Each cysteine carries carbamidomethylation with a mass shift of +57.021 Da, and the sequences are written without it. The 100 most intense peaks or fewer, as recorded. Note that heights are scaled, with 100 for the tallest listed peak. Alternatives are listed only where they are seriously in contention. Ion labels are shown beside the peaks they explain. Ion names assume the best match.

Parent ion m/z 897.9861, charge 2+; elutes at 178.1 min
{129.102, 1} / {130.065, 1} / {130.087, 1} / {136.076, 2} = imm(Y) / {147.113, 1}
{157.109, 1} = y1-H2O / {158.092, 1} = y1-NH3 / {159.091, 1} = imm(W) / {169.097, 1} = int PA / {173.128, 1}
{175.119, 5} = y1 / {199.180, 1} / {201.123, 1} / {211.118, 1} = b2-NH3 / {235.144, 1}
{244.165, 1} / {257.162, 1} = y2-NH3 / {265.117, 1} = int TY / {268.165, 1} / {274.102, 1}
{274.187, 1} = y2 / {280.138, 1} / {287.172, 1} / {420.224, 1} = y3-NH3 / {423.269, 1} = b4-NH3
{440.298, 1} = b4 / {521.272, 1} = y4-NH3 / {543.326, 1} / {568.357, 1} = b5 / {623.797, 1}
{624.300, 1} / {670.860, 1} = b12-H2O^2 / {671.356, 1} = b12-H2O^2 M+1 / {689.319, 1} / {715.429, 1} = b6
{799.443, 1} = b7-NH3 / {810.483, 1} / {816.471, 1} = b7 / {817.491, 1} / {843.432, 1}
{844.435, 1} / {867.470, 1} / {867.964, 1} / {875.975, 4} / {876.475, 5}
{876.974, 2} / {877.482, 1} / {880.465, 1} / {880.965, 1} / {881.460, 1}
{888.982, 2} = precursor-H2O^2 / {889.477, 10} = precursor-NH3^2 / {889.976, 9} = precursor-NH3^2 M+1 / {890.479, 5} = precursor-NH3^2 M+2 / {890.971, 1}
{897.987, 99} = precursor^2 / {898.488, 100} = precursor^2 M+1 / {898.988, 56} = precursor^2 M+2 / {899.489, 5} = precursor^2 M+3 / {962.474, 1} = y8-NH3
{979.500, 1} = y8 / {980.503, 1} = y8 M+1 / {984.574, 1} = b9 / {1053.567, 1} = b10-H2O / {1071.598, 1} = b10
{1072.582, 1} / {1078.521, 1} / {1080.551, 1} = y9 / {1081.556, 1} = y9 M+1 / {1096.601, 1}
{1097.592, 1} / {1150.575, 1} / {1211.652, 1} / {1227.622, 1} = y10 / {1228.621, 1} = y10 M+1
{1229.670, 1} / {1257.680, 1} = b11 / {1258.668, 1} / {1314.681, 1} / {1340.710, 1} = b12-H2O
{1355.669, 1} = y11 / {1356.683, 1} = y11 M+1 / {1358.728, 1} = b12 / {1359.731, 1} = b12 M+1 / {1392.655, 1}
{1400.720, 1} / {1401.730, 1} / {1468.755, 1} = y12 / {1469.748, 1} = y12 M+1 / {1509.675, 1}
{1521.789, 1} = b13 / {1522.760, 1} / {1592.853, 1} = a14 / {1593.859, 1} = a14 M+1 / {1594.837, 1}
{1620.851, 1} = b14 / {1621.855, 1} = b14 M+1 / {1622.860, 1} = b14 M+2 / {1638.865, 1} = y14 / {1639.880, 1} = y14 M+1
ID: RAVLQFTPASWTYVR (confidence 99%)
Modifications: none
Chemical formula: C84H127N23O21
Calculated mass: 1793.9577 Da
Precursor error: -0.0 ppm
Explained intensity: 90%
Source protein: Phosphatidylserine synthase 1 (PTDSS1, P48651)
Species: Homo sapiens

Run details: The biological source of the sample is Homo sapiens. Proteolysis was carried out with trypsin. The data were collected using HCD fragmentation.